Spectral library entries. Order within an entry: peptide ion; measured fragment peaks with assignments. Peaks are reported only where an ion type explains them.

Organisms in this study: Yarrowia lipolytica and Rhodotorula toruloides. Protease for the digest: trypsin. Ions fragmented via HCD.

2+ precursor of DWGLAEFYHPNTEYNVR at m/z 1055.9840
992.478/1.00 "y8"
1129.537/0.43 "y9"
998.469/0.32 "y16 2+"
1119.488/0.29 "b9"
1292.601/0.19 "y10"
359.134/0.16 "b3"
905.431/0.16 "y15 2+"
1439.670/0.16 "y11"
1046.974/0.12 "prec-H2O 2+"
1639.744/0.10 "y13"
819.360/0.10 "b7"
1568.709/0.10 "y12"
1091.491/0.10 "a9"
820.376/0.09 "y13 2+"
784.861/0.09 "y12 2+"
672.295/0.07 "b6"
720.336/0.07 "y11 2+"
982.425/0.07 "b8"
551.291/0.06 "y4"
472.216/0.05 "b4"
175.118/0.05 "y1"
543.258/0.05 "b5"
565.280/0.05 "y9 2+"
274.116/0.04 "a2"
895.432/0.03 "y7"
302.112/0.03 "b2"
Conf.: 99%

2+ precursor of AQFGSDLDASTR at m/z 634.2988
1068.494/1.00 "y10"
921.427/0.49 "y9"
200.102/0.41 "b2"
183.076/0.24 "b2-NH3"
864.405/0.14 "y8"
434.235/0.13 "y4"
662.345/0.12 "y6"
549.262/0.12 "y5"
777.374/0.10 "y7"
1050.485/0.05 "y10-H2O"
534.752/0.05 "y10 2+"
120.080/0.05 "Imm-F"
589.775/0.05 "y11-H2O 2+"
1179.529/0.05 "y11-NH3"
175.117/0.04 "y1"
347.171/0.04 "b3"
903.420/0.03 "y9-H2O"
525.746/0.03 "y10-H2O 2+"
363.197/0.03 "y3"
625.786/0.03 "prec-NH3 2+"
205.095/0.02 "int. FG"
276.166/0.02 "y2"
172.109/0.02 "a2"
Conf.: 99%